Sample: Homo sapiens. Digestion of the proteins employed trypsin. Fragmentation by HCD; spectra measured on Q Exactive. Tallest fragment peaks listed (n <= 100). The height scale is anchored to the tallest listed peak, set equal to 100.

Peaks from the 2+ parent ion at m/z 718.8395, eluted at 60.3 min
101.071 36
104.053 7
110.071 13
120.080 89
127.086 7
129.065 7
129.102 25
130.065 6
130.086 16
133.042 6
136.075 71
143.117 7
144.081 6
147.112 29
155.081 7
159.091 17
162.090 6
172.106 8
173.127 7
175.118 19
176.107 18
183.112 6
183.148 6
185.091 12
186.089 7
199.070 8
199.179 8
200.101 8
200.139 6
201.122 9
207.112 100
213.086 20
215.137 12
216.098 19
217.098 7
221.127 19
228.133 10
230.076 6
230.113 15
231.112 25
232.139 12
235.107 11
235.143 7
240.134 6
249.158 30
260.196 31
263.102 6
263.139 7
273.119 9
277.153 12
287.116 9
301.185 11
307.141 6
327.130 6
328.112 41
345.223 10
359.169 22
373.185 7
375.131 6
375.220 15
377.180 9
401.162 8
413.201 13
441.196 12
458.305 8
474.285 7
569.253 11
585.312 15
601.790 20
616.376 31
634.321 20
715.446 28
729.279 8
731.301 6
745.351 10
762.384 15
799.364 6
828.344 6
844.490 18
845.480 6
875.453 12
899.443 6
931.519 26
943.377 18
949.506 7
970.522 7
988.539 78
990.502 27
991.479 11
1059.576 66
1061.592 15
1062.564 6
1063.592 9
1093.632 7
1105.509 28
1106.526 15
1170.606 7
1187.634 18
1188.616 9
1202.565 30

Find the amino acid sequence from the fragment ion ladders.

Precursor m/z 718.8395, charge 2+, neutral mass 1435.664 Da.

y series from the C-terminal end, starting value H2O + H+ (19.018):
y1 147.112: +128.094 = K
y2 260.196: +113.084 = L/I
y3 375.220: +115.024 = D
y4 474.285: +99.065 = V
y5 634.321: +160.036 = C(+57.02)
y6 762.384: +128.063 = Q
y7 875.453: +113.069 = L/I
y9 1105.509: +230.056 = possibly D + D
y10 1202.565: +97.056 = P
How far from the last y ion to MH+? 234.11 = a mass that would fit A + Y, or F + S, or H + P

So far the sequence reads <gap 234.11>P<gap 230.056>LQC(cam)VDLK, with masses in place of the unread parts. Each L may be isoleucine.

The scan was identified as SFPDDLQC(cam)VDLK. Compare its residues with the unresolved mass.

SF accounts for the 234.11 gap (calc. 234.100).
DD accounts for the 230.056 gap (calc. 230.054).
Calculated mass 1435.665 Da; observed 1435.664 Da.

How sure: 99%
Ions assigned: 147.112 y1 | 260.196 y2 | 375.220 y3 | 474.285 y4 | 634.321 y5 | 762.384 y6 | 875.453 y7 | 990.502 y8 | 1105.509 y9 | 1202.565 y10 | 601.790 y10++ | 235.107 b2 | 129.102 y1-H2O | 130.086 y1-NH3 | 745.351 y6-NH3 | 373.185 y6-NH3++ | 217.098 b2-H2O | 207.112 a2 | 328.112 int(PDD) | 375.131 int(C(cam)VD) | 441.196 int(PDDL) | 569.253 int(PDDLQ) | 729.279 int(PDDLQC(cam)) | 101.071 imm. Q | 120.080 imm. F | 133.042 imm. C(cam)